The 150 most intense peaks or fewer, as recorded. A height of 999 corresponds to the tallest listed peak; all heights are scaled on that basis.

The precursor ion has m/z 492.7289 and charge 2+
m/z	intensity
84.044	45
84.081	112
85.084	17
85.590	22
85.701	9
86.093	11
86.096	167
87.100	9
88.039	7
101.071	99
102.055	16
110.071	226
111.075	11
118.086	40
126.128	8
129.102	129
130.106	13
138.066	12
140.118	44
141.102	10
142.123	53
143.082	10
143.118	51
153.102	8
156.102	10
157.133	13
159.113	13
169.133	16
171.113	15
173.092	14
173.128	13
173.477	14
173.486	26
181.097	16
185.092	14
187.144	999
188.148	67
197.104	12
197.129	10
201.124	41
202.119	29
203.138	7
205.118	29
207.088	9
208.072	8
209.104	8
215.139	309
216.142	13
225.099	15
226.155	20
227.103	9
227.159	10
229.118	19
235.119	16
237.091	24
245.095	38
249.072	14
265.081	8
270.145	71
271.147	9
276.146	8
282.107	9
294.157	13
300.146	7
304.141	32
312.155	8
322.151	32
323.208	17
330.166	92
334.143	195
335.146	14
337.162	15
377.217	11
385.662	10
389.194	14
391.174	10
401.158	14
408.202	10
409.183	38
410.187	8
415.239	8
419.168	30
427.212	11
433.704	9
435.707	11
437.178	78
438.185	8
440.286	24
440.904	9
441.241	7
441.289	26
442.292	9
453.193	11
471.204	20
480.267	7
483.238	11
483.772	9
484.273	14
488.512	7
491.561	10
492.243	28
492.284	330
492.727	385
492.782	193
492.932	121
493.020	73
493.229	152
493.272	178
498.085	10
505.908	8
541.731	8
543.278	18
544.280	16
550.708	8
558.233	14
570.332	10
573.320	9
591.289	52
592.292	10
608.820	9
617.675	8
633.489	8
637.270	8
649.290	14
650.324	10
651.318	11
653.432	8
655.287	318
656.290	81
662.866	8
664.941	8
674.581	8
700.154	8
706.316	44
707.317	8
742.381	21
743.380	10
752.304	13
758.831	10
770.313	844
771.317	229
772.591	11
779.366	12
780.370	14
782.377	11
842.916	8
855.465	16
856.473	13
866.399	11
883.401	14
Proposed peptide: TIDPSHPM[+15.9949]A, near certain, 99%
PTMs: oxidation on M8
Precursor error: +5.1 ppm
Backbone bonds with an ion: 7 of 8
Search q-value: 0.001
Source protein: Alanine--tRNA ligase, cytoplasmic (AARS1, P49588)
Residues: 56-64
Protein's organism: Homo sapiens
Observed mass: 983.443 Da
Order not shown by the fragments: M8-A9
Annotation: imm(L/I) = 86.096 | imm(L/I) iso1 = 87.100 | imm(D) = 88.039 | imm(H) = 110.071 | imm(H) iso1 = 111.075 | y(2)-CH4SO = 173.092 | PS internal = 185.092 | a(2) = 187.144 | a(2) iso1 = 188.148 | SH-CO internal = 197.104 | b(2)-H2O = 197.129 | ID-CO internal = 201.124 | SH-H2O internal = 207.088 | b(2) = 215.139 | b(2) iso1 = 216.142 | SH internal = 225.099 | ID internal = 229.118 | HP internal = 235.119 | y(2) = 237.091 | PM[+15.9949] internal = 245.095 | y(3)-CH4SO = 270.145 | y(3)-CH4SO iso1 = 271.147 | PSH-H2O internal = 304.141 | b(3)-H2O = 312.155 | PSH internal = 322.151 | b(3) = 330.166 | y(3) = 334.143 | y(3) iso1 = 335.146 | y(7)²⁺ = 385.662 | DPSH internal = 437.178 | DPSH internal iso1 = 438.185 | y(4)-H2O = 453.193 | y(4) = 471.204 | precursor²⁺ = 492.727 | y(5) = 558.233 | y(6)-CH4SO = 591.289 | y(6)-CH4SO iso1 = 592.292 | y(6)-H2O = 637.270 | b(6) = 651.318 | y(6) = 655.287 | y(6) iso1 = 656.290 | y(7)-CH4SO = 706.316 | y(7)-CH4SO iso1 = 707.317 | y(7)-H2O = 752.304 | y(7) = 770.313 | y(7) iso1 = 771.317 | y(8) = 883.401

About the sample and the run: Organism(s): Homo sapiens. Sample details: run type: fraction series; strain: SK-N-MC expressing HLA-A*02:01; material: cells; health: Ewing sarcoma; treatment: interferon gamma; dose: 100 IU/mL; time: 24 h; extract: HLA class I peptides (bb7.2 immunoprecipitation); fraction: 1. The peptides went into the measurement without being digested by a protease. The spectra come from Orbitrap Fusion, and fragmentation was by HCD.